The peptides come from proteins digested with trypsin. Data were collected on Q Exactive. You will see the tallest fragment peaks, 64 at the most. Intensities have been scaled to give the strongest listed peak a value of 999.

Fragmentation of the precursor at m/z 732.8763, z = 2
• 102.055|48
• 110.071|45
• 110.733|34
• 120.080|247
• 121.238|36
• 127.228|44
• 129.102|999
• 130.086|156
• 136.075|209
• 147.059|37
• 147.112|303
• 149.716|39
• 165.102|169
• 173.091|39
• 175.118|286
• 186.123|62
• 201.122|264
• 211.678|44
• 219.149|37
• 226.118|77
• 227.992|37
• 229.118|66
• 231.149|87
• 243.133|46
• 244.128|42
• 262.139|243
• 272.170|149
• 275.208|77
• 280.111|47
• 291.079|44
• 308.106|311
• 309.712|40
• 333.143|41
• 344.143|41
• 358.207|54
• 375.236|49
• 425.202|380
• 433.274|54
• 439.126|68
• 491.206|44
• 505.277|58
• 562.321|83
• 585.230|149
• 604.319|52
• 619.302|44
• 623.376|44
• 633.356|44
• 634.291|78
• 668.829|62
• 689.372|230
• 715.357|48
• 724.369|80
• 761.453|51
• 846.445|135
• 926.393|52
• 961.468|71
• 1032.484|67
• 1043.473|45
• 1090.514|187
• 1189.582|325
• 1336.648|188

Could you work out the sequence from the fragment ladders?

Precursor (2+) at m/z 732.8763: neutral mass 1463.738 Da.

The y-ion series, read from the C-terminus, with a start of 19.018 (water plus a proton):
y1 147.112: +128.094 = K
y2 275.208: +128.096 = K
y4 433.274: +158.066 = a gap consistent with A + S, or G + T
y5 562.321: +129.047 = E
y7 846.445: +284.124 = a gap consistent with F + H
y8 961.468: +115.023 = D
y9 1090.514: +129.046 = E
y10 1189.582: +99.068 = V
y11 1336.648: +147.066 = F
What remains between the final y ion and the whole peptide (MH+)? 128.10 = K

b series | from N-terminus | start H+ (1.007):
b? 375.236: +374.229 = unidentified residues
b? 619.302: +244.066 = a gap consistent with D + E
b? 1032.484: +413.182 = unidentified residues

What the steps support is KFVED[284.124]E[158.066]KK; they leave the rest open.

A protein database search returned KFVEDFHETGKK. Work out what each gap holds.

FH accounts for the 284.124 gap (calc. 284.127).
TG accounts for the 158.066 gap (calc. 158.069).
Calculated mass 1463.741 Da; observed 1463.738 Da.

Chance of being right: 0.99
Assignments:
129.10  y1-H2O
1189.58  y10
147.11  y1
120.08  immonium F
1336.65  y11
1090.51  y9
130.09  y1-NH3
846.45  y7
562.32  y5
724.37  prec-NH3++
275.21  y2
961.47  y8
1032.48  b8
668.83  y11++
358.21  b3-NH3
433.27  y4
375.24  b3
102.06  immonium E
110.07  immonium H
619.30  b5
344.14  int VED